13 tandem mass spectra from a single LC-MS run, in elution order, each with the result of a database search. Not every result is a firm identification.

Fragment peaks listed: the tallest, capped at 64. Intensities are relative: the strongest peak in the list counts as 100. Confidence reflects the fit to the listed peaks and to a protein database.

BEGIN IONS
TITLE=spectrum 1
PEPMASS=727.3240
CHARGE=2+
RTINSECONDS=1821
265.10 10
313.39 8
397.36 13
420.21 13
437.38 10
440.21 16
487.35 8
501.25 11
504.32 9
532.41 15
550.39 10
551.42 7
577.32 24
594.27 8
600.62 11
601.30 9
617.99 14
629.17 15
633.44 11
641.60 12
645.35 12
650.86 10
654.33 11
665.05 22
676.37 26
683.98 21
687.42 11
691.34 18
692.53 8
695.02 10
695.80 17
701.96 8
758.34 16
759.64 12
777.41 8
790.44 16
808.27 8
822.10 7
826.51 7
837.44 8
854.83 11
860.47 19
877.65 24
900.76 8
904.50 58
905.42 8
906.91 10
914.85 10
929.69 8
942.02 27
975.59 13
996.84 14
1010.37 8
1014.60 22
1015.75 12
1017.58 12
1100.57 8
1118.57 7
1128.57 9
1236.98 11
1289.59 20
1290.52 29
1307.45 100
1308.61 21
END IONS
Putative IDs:
1) GDYTLNNVHAC(+47.98)AK [85%]
Modifications: trioxidation on C11 | Intensity explained: 46% | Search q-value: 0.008
Annotated peaks: 437.38: b4; 440.21: y4; 532.41: b5-H2O; 550.39: b5; 577.32: y5; 641.60: y11++; 676.37: y6; 790.44: y7; 860.47: b8-NH3; 904.50: y8; 905.42: y8 iso1; 1014.60: b9; 1015.75: b9 iso1; 1017.58: y9; 1100.57: y10-H2O; 1118.57: y10; 1289.59: b12-H2O; 1290.52: b12-NH3; 1307.45: b12; 1308.61: b12 iso1

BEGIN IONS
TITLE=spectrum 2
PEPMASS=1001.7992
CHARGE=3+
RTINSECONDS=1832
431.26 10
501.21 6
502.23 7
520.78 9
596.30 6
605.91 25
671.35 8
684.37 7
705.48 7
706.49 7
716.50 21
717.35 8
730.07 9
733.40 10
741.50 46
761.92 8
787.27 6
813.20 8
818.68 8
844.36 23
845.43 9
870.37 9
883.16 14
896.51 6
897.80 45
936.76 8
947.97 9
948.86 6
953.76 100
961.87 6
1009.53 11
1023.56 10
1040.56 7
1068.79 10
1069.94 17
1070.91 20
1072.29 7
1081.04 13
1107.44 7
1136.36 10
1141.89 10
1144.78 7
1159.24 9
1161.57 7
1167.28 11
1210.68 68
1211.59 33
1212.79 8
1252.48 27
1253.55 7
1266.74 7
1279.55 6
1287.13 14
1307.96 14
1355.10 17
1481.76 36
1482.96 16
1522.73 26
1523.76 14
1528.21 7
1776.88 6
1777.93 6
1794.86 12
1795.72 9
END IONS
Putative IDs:
1) GDRGDP(+15.99)GPAGLP(+15.99)GSQGAP(+15.99)GTP(+15.99)GPVGAP(+15.99)GDAGQR [40%]
Annotated peaks: 431.26: y4; 501.21: b5; 520.78: y11++; 596.30: b6-H2O; 605.91: y13++; 671.35: b7; 716.50: y7; 717.35: y7 iso1; 741.50: y16++; 761.92: b17++; 818.68: b18++; 844.36: y9; 845.43: y9 iso1; 896.51: b10; 897.80: b20++; 953.76: b21++; 1009.53: b11; 1023.56: y11-NH3; 1040.56: y11; 1144.78: b26++; 1161.57: b13-H2O; 1167.28: y26++; 1210.68: y13; 1211.59: y13 iso1; 1252.48: y28++; 1266.74: b14; 1287.13: b29++; 1481.76: y16; 1482.96: y16 iso1; 1522.73: b17; 1523.76: b17 iso1; 1776.88: b20-NH3; 1777.93: b20-NH3 iso1

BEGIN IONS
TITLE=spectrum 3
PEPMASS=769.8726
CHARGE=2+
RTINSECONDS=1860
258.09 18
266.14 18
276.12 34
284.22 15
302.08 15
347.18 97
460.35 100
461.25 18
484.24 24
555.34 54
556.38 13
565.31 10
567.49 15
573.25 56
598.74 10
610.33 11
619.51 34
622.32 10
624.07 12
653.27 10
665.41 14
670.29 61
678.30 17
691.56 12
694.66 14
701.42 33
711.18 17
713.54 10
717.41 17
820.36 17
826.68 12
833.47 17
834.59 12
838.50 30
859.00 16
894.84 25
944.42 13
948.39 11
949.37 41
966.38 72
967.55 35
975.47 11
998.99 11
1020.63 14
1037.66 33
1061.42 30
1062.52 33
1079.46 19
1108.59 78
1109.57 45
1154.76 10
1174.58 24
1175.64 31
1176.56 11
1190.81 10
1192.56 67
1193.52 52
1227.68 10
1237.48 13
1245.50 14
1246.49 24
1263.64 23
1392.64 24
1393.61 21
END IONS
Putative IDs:
1) EATEAAKC(+47.98)NLLAEK [65%]
Annotated peaks: 276.12: y2; 284.22: b3-H2O; 302.08: b3; 347.18: y3; 460.35: y4; 461.25: y4 iso1; 484.24: b5-H2O; 573.25: b6; 619.51: y11++; 701.42: b7; 820.36: y7-H2O; 838.50: y7; 948.39: b9-H2O; 949.37: b9-NH3; 966.38: b9 or y8; 1037.66: y9; 1061.42: b10-H2O; 1079.46: b10; 1108.59: y10; 1109.57: y10 iso1; 1174.58: b11-H2O; 1192.56: b11; 1193.52: b11 iso1; 1237.48: y11; 1245.50: b12-H2O; 1246.49: b12-NH3; 1263.64: b12; 1392.64: b13; 1393.61: b13 iso1

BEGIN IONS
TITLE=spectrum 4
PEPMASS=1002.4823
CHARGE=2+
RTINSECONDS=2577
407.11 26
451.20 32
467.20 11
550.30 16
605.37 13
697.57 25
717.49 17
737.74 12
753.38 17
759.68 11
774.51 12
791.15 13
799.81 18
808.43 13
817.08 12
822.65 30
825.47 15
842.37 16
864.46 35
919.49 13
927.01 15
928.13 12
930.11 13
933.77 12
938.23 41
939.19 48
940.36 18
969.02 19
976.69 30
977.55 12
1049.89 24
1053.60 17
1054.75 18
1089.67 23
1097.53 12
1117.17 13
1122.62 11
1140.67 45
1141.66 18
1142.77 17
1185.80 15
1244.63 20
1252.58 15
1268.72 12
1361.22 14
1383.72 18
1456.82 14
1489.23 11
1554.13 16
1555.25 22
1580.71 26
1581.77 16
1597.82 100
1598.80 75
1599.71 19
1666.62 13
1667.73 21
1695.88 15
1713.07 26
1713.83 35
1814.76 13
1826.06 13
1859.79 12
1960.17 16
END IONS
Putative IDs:
1) KYN(+0.98)SQNQSNNQFVLYR [40%]
2) KYNSQN(+0.98)QSNNQFVLYR [40%]
3) KYNSQNQ(+0.98)SNNQFVLYR [10%]
4) KYNSQ(+0.98)NQSNNQFVLYR [5%]
Annotated peaks under the best match: 407.11: b3; 451.20: y3; 550.30: y4; 605.37: b5-NH3; 697.57: y5; 808.43: y6-NH3; 825.47: y6; 864.46: b7; 938.23: y15++; 1053.60: y8; 1122.62: y9-H2O; 1140.67: y9; 1141.66: y9 iso1; 1268.72: y10; 1580.71: y13-NH3; 1581.77: y13-NH3 iso1; 1597.82: y13; 1598.80: y13 iso1; 1695.88: y14-NH3; 1713.07: y14

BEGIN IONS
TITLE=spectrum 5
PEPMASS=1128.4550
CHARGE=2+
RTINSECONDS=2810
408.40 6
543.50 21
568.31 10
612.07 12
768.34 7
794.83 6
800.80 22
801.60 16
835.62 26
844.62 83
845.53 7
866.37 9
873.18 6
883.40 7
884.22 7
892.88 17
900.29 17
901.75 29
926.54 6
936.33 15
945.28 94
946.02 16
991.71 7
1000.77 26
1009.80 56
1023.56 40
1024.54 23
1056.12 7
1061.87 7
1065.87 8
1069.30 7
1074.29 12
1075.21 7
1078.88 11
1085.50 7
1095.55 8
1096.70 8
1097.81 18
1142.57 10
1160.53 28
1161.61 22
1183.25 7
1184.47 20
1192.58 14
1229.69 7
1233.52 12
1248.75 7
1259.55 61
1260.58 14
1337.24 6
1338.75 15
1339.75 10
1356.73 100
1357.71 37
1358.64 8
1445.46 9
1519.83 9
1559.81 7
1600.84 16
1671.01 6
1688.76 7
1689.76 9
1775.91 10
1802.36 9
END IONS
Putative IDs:
1) SC(+47.98)ESNSPFPVHPGTAEC(+57.02)C(+57.02)TK [85%]
Modifications: trioxidation on C2, carbamidomethylation on C17 and carbamidomethylation on C18 | Intensity explained: 68% | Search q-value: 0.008
Annotated peaks: 408.40: y3; 568.31: y4; 768.34: y6; 800.80: y14++; 835.62: y15-H2O++; 844.62: y15++; 883.40: b8-NH3; 900.29: b8; 901.75: y16++; 926.54: y8; 945.28: y17++; 1009.80: y18++; 1023.56: y9; 1024.54: y9 iso1; 1096.70: b10; 1142.57: y10-H2O; 1160.53: y10; 1161.61: y10 iso1; 1233.52: b11; 1259.55: y11; 1260.58: y11 iso1; 1338.75: y12-H2O; 1339.75: y12-H2O iso1; 1356.73: y12; 1357.71: y12 iso1; 1559.81: b15; 1600.84: y14; 1688.76: b16; 1689.76: b16 iso1

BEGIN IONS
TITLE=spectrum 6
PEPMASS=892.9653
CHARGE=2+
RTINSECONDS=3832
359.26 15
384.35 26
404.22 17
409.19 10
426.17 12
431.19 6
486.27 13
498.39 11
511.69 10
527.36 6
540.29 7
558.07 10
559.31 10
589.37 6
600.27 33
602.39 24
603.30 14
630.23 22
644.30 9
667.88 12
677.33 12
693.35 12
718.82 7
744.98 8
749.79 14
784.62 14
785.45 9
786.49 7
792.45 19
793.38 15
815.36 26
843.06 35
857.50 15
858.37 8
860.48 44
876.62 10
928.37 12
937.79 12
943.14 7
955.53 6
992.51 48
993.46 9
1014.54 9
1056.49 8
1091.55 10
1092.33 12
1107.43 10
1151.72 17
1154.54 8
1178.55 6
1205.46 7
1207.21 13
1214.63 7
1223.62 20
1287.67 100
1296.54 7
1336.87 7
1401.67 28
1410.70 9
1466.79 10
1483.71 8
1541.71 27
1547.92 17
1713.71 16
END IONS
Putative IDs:
1) VHFLPVVISDNGM(+15.99)PSR via the M+1 peak [99%]
Modifications: oxidation on M13 | Intensity explained: 34% | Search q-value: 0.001
Annotated peaks: 359.26: y3; 384.35: b3; 431.19: y8-H2O++; 644.30: y12++; 677.33: y6; 693.35: b6; 792.45: y7 or b7; 843.06: y15++; 992.51: y9; 993.46: y9 iso1; 1091.55: y10; 1107.43: b10; 1287.67: y12; 1547.92: y14

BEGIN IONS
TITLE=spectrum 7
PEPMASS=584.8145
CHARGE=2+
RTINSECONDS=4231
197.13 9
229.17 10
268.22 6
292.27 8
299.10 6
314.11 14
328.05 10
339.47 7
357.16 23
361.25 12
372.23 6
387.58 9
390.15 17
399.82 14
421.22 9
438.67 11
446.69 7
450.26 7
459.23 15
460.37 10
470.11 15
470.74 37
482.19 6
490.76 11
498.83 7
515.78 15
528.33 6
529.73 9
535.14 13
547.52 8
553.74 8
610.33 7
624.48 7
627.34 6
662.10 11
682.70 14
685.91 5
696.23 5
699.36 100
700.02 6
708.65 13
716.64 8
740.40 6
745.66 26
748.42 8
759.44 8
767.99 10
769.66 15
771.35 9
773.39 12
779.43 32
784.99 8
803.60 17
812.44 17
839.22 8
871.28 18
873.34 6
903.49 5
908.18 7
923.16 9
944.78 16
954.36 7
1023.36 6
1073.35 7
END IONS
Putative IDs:
1) (+27.99)-EAQLPVIENK [85%]
Modifications: formylation on the N-terminus | Intensity explained: 33% | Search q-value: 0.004
Annotated peaks: 229.17: b2; 357.16: b3; 372.23: y3-H2O; 390.15: y3; 470.11: b4; 470.74: y8++; 699.36: y6; 779.43: b7; 812.44: y7

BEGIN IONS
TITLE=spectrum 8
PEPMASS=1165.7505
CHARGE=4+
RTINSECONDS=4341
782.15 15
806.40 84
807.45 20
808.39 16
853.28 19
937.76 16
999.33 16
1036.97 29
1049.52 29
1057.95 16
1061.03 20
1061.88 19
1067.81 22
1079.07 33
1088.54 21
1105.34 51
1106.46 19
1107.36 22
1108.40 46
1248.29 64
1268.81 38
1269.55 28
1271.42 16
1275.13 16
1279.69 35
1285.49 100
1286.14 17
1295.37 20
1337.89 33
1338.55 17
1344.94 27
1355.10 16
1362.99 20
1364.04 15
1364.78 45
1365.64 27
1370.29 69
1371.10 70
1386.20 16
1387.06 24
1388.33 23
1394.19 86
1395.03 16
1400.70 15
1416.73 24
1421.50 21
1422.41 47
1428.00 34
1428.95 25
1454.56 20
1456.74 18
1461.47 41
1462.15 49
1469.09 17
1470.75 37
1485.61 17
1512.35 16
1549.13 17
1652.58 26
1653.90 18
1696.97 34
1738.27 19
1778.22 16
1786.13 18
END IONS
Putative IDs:
1) MFTTAPDQVDKEDEDFQESNKMHSMNGFMYGNQPGLTMC(+57.02)K via the M+1 peak [85%]
Modifications: carbamidomethylation on C39 | Intensity explained: 21%
Annotated peaks: 806.40: y7; 807.45: y7 iso1; 1036.97: y18++; 1088.54: y10-NH3 or b10-H2O; 1105.34: y10; 1268.81: y11; 1337.89: y34+++; 1362.99: b23++; 1370.29: y35+++; 1469.09: y25++; 1778.22: b30++

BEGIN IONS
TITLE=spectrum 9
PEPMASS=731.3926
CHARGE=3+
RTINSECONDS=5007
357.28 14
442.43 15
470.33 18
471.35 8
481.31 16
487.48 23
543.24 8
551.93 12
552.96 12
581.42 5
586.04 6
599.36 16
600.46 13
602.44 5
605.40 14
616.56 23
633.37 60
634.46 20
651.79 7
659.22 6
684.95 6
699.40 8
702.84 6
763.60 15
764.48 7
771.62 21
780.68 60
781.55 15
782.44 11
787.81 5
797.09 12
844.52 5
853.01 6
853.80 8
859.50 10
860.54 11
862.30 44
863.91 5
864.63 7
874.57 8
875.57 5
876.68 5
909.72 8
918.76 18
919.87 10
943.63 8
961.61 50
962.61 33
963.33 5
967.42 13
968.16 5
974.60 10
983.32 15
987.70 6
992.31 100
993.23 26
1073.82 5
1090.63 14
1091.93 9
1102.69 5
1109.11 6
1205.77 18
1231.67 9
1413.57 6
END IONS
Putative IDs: unassigned

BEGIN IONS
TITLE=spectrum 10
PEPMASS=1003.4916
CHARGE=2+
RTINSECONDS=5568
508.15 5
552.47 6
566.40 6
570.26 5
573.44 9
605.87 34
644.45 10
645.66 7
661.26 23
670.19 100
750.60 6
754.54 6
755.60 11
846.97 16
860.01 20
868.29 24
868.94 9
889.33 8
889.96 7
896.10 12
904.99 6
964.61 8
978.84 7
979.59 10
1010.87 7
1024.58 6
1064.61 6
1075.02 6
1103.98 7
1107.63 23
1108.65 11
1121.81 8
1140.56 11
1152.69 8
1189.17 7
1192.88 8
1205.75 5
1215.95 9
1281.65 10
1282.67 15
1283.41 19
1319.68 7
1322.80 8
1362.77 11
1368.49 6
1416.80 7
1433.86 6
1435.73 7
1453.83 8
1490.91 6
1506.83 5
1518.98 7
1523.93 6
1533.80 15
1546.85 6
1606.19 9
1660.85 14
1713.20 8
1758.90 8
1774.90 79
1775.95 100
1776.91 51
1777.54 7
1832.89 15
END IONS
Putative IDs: no confident match

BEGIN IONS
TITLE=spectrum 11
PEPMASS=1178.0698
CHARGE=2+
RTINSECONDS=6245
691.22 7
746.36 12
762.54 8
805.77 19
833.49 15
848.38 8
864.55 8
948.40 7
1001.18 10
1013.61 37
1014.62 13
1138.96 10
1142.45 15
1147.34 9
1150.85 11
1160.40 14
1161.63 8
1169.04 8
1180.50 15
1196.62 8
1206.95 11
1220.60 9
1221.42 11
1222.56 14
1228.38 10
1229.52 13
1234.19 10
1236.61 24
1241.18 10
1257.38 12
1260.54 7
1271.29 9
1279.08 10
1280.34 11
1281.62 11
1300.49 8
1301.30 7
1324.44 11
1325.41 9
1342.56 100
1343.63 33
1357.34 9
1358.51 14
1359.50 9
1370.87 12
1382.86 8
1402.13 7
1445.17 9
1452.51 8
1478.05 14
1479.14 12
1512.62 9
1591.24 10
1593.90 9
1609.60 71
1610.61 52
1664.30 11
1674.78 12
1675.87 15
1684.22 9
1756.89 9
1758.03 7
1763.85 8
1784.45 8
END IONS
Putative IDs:
1) LLQDEFPGIPSPLDAAVEC(+47.98)HR [85%]
Modifications: trioxidation on C19 | Intensity explained: 47% | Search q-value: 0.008
Annotated peaks: 691.22: y5; 746.36: b6; 762.54: y6; 833.49: y7; 948.40: y8; 1001.18: y18++; 1013.61: b9; 1014.62: b9 iso1; 1169.04: p-H2O++; 1180.50: b11-NH3; 1342.56: y12; 1343.63: y12 iso1; 1512.62: y14; 1593.90: b15; 1609.60: y15; 1610.61: y15 iso1; 1756.89: y16; 1758.03: y16 iso1; 1763.85: b17

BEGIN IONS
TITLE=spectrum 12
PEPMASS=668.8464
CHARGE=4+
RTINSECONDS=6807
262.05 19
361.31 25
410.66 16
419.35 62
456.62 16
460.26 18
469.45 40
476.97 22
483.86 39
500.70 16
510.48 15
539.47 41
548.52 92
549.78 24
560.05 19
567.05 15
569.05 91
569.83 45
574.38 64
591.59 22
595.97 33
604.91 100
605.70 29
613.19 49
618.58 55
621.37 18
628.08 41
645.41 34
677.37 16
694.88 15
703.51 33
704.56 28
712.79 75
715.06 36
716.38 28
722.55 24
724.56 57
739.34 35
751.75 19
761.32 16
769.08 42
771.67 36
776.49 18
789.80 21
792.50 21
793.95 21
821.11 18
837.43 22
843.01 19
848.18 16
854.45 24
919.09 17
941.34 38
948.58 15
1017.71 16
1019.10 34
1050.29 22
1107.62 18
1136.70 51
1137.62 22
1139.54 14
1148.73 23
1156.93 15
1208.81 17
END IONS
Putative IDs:
1) LKHELTDEELQSLFT(-18.01)NFANVVDK [60%]
2) LKHELTDEELQS(-18.01)LFTNFANVVDK [15%]
Annotated peaks under the best match: 262.05: y2; 361.31: y3 or b3-H2O; 419.35: b7++; 460.26: y4; 483.86: b8++; 548.52: b9++; 569.05: y10++; 574.38: y5; 604.91: b10++; 621.37: b5; 628.08: b16+++; 645.41: y6; 712.79: b12++; 722.55: b6; 769.08: b13++; 771.67: b20+++; 789.80: y14++; 792.50: y7; 837.43: b7; 941.34: b16++; 948.58: b8-H2O; 1017.71: y18-H2O++; 1050.29: b18++; 1136.70: y10; 1137.62: y10 iso1; 1156.93: b20++; 1208.81: b10

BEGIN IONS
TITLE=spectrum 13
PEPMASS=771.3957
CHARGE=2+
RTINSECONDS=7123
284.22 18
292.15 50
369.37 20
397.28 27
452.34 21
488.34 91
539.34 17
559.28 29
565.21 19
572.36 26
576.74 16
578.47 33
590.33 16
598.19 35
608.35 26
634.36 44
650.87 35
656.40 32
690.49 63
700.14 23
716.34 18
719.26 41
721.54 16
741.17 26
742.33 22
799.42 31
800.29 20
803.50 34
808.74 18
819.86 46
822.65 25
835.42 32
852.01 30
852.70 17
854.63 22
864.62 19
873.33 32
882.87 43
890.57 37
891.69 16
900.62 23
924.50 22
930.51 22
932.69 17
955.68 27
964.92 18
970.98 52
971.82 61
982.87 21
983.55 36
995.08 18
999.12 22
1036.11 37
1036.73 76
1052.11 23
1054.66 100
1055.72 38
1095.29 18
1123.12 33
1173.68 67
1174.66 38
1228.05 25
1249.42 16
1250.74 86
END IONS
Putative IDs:
1) SLPAPWLSMAPVSW [80%]
Annotated peaks: 292.15: y2; 369.37: b4; 488.34: y4; 559.28: y5; 634.36: b6-H2O; 690.49: y6; 852.70: b8; 890.57: y8; 891.69: y8 iso1; 983.55: b9; 1054.66: b10; 1055.72: b10 iso1; 1173.68: y10; 1174.66: y10 iso1; 1250.74: b12

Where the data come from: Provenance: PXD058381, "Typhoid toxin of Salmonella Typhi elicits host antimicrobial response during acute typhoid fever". The sample under study is from Homo sapiens. The sample: material: blood plasma, immunodepleted of 14 abundant proteins. Peptides were produced with trypsin as the protease. MS/MS on LTQ Orbitrap Elite, fragmentation by CID. The fragment scans are low resolution (about ±0.5 m/z).